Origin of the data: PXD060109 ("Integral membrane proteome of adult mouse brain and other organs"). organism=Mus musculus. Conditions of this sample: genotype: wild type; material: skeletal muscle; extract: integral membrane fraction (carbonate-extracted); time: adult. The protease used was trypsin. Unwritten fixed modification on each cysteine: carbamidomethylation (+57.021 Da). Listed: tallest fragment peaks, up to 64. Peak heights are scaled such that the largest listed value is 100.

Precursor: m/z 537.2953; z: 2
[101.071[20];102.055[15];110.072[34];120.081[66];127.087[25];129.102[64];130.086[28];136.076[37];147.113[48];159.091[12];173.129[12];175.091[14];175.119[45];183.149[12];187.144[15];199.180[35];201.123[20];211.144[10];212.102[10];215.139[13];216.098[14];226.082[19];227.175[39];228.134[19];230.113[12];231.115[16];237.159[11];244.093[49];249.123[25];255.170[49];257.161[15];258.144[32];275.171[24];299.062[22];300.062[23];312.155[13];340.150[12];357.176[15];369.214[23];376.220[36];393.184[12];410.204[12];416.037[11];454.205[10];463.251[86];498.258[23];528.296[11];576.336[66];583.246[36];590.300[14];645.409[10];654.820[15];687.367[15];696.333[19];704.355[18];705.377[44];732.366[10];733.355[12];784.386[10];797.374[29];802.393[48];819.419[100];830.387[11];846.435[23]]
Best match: [+27.9949]-LINELSTQK
ID confidence: probable
Could also be: n/a
PTMs: formylation on the N-terminus
Calculated mass: 1072.5764 Da
Explained intensity: 59%
Bonds covered: 7 of 8
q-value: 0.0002
Protein match: Myosin-4 (Myh4, Q5SX39)
Position in protein: 1273-1281
Protein's organism: Mus musculus
Precursor neutral mass: 1072.576 Da
Order not fixed by the main ion series: L1-I2
Assigned peaks: imm Q 101.071 | imm E 102.055 | y1-H2O 129.102 | y1-NH3 130.086 | y1 147.113 | int LS-CO 173.129 | int LS 201.123 | int TQ-H2O 212.102 | int NE-CO 216.098 | int NE-H2O 226.082 | a2 227.175 | int IN 228.134 | int TQ 230.113 | b2-H2O 237.159 | int NE 244.093 | b2 255.170 | y2-H2O 257.161 | y2-NH3 258.144 | y2 275.171 | int INE 357.176 | b3 369.214 | y3 376.220 | y4 463.251 | b4 498.258 | parent-H2O++ 528.296 | y5 576.336 | y6-H2O 687.367 | y6 705.377 | y7-NH3 802.393 | y7 819.419